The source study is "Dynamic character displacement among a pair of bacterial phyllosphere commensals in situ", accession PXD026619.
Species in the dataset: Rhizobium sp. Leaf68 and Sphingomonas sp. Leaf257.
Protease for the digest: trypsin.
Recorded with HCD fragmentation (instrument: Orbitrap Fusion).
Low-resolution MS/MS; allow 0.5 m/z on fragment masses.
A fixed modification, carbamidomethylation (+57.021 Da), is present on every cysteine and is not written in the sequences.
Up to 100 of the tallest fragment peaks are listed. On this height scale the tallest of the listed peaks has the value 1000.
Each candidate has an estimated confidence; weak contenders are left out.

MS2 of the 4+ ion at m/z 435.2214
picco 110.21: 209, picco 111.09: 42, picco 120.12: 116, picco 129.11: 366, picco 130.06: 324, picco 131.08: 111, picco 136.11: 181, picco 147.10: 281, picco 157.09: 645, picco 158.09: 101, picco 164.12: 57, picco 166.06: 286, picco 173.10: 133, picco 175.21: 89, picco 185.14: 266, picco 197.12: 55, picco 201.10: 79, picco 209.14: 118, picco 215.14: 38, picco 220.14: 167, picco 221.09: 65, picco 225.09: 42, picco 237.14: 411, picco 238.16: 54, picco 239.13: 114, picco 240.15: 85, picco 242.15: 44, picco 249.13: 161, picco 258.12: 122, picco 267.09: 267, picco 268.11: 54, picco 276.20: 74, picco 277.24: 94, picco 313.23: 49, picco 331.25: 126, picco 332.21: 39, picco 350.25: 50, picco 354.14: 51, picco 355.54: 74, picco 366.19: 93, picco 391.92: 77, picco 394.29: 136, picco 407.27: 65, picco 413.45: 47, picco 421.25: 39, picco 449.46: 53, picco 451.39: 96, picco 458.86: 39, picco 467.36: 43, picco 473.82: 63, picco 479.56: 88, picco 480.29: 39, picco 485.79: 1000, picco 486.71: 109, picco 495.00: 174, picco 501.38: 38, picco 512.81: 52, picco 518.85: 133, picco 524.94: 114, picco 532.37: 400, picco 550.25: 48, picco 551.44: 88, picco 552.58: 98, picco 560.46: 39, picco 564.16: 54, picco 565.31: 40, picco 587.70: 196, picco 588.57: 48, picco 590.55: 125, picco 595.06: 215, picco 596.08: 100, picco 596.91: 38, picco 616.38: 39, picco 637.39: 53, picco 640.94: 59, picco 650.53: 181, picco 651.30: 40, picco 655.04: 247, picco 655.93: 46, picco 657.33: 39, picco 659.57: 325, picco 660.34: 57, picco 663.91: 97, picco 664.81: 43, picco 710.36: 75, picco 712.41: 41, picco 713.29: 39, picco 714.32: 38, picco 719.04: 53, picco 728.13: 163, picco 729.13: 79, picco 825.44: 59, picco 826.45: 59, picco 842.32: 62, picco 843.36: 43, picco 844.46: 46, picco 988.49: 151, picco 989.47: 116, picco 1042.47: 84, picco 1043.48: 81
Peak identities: 110.21 = imm H, 120.12 = imm F, 129.11 = y1-18, 136.11 = imm Y, 147.10 = y1, 157.09 = a2, 185.14 = b2, 258.12 = y2-18, 276.20 = y2, 407.27 = y3, 421.25 = b4, 485.79 = y11^3, 495.00 = y7^2, 518.85 = y12^3, 532.37 = b5-18, 550.25 = b5, 551.44 = y8^2, 595.06 = y9^2, 637.39 = b6, 659.57 = y10^2, 710.36 = y5, 728.13 = y11^2, 825.44 = y6, 988.49 = y7, 989.47 = y7 13C
Ranking:
  ALVHESIYDRFMEK (0.99)
Modifications: none | Monoisotopic mass: 1736.8556 Da | Intensity explained: 45% | Cleavages seen: 11 of 13 | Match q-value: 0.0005 | Observed mass: 1736.856 Da | Residues whose order the peaks leave open: A1-L2, R10-F11